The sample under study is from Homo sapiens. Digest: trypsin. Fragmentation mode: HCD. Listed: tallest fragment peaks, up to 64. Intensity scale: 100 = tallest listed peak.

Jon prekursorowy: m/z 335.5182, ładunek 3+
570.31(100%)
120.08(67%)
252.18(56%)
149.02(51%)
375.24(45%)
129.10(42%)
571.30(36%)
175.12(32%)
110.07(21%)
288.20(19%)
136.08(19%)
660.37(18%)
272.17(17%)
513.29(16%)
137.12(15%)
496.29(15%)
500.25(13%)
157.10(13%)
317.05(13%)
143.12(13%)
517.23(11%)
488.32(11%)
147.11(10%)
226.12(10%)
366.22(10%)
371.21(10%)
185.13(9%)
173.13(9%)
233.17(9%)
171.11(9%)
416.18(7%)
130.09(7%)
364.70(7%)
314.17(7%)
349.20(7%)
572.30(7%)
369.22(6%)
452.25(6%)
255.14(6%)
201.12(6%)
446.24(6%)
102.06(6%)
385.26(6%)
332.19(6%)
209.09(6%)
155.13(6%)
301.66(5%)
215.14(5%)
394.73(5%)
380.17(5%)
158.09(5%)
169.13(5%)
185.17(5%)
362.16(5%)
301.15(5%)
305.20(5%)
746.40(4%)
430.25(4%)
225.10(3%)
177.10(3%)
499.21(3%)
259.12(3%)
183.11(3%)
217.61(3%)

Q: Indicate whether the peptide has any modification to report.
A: No, none.

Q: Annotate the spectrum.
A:
- 158.09: y1-NH3
- 175.12: y1
- 259.12: b5 2+
- 288.20: y2
- 375.24: y3
- 394.73: y7 2+
- 452.25: y8 2+
- 488.32: y4
- 499.21: b5-H2O
- 517.23: b5
- 660.37: y6

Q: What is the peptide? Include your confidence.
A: TDKGDLSLR [0.99]

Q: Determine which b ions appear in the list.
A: b5.

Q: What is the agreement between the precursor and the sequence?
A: Error in ppm: +2.9 (calculated m/z 335.5172).

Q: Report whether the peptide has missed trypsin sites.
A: The count is 1, after K3.

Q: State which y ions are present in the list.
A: y1, y2, y3, y4, y6, y7 and y8.